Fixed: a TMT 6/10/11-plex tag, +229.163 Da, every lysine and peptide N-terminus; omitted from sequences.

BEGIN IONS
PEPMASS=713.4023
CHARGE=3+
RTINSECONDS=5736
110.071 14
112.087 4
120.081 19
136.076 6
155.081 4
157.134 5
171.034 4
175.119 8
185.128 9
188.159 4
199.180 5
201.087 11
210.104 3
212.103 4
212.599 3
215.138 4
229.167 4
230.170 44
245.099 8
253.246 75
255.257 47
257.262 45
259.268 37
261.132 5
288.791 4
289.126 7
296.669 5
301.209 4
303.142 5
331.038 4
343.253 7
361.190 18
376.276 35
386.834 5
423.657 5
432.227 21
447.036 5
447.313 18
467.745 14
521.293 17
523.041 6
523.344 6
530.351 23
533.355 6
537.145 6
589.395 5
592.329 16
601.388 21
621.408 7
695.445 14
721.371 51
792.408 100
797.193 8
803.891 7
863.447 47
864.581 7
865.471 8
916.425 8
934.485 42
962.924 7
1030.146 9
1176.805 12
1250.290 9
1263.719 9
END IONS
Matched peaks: 136.076 imm. Y, 230.170 cleaved tag, 376.276 y1, 447.313 y2, 521.293 b3, 530.351 y3-CH4SO, 592.329 b4, 601.388 y4-CH4SO, 721.371 b5, 792.408 b6, 863.447 b7, 934.485 b8
First choice: GYAAEAAAILAELAM(ox)AK [99%]
Formula: C90[13C]8H162N20[15N]2O28S
Precursor mass error: -0.4 ppm
Backbone bonds with an ion: 8 of 16
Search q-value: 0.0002
Protein: protein-serine/threonine phosphatase (KIW84_025424, A0A9D4YKF4)
Position in protein: 328-344
Measured neutral mass: 2137.185 Da
Stretches of unproven order: G1-A3, I9-M15

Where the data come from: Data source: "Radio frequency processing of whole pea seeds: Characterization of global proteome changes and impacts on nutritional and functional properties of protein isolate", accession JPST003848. The sample was obtained from Lathyrus oleraceus subsp. oleraceus. Conditions of this sample: material: seed protein isolate. The digesting enzyme was trypsin. What were the spectra measured on? Q Exactive.